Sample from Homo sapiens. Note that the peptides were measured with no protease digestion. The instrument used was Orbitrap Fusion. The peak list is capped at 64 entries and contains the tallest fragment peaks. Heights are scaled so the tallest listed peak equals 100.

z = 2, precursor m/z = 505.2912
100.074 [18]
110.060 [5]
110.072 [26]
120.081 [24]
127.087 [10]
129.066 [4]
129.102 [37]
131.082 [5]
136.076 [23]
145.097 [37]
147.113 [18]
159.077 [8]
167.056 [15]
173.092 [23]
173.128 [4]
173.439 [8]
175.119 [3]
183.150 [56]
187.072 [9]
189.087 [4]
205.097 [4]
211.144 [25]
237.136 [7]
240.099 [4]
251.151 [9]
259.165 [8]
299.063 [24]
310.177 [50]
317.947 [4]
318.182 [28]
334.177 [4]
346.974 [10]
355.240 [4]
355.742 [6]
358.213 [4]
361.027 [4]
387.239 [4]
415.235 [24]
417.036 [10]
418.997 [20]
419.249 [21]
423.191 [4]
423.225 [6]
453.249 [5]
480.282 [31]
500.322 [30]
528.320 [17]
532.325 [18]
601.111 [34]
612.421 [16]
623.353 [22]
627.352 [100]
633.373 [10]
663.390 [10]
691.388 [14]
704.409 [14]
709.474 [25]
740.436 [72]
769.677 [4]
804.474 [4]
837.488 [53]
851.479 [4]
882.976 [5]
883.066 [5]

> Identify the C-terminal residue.
Residue: lysine (K).

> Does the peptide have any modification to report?
No, none.

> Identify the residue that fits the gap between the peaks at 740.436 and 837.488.
The spacing of 97.052 matches proline (P), whose residue mass is 97.053.

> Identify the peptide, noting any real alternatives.
ATPLFGLYK (99%)

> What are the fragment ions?
y5 = 627.35, y6 = 740.44, int. PL-CO = 183.15, y7 = 837.49, y2 = 310.18, y1-H2O = 129.10, a2 = 145.10, y4 = 480.28, int. LFG = 318.18, int. PL = 211.14, imm F = 120.08, int. PLFG = 415.24, b2 = 173.09, imm Y = 136.08, y7++ = 419.25, y1 = 147.11, int. PLFGL = 528.32, int. PLF = 358.21, int. FG = 205.10, int. GLY = 334.18

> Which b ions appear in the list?
b2.

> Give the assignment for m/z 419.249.
Peak at m/z 419.249, assigned y7++: the last 7 residues (PLFGLYK), charge 2+.

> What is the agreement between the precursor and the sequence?
Compared with the calculated m/z (505.2895), the error amounts to +3.4 ppm.